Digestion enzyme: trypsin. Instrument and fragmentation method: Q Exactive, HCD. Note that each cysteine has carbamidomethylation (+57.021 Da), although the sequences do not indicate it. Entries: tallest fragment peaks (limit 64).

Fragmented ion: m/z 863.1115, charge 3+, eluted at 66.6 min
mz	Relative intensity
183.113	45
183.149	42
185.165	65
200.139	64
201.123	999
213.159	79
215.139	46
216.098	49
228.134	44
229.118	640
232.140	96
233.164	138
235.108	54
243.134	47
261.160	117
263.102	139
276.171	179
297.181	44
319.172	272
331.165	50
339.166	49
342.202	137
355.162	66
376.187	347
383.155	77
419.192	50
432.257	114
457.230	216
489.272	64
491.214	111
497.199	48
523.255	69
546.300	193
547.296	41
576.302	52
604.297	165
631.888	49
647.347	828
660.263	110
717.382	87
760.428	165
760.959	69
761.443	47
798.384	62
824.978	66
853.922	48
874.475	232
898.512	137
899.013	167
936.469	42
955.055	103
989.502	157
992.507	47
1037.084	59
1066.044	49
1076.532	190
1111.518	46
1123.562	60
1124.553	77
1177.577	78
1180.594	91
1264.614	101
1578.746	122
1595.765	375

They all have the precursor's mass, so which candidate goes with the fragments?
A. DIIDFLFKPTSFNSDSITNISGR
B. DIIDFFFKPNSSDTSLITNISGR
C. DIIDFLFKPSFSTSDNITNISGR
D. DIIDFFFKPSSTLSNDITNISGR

C. Ion matches (b and y): 16 for A, 13 for B, 21 for C and 15 for D.

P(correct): 99%
Fragment assignments: 200.139: int NI-CO, 201.123: a2+, 215.139: int IT, 216.098: int TN, 228.134: int NI, 229.118: b2+, 232.140: y2+, 233.164: int FL-CO, 235.108: int SF, 261.160: int FL, 263.102: int DF, 276.171: int FK, 319.172: y3+, 342.202: b3+, 376.187: int IDF, 419.192: int PSFS, 432.257: y4+, 457.230: b4+, 489.272: int IIDF, 523.255: int DFLF, 546.300: y5+, 576.302: a5+, 604.297: b5+, 647.347: y6+, 717.382: b6+, 760.428: y7+, 798.384: y15++, 853.922: y16-NH3++, 874.475: y8+, 989.502: y9+, 992.507: y18++, 1066.044: y19++, 1076.532: y10+, 1123.562: y20++, 1177.577: y11+, 1264.614: y12+, 1578.746: y15-NH3+, 1595.765: y15+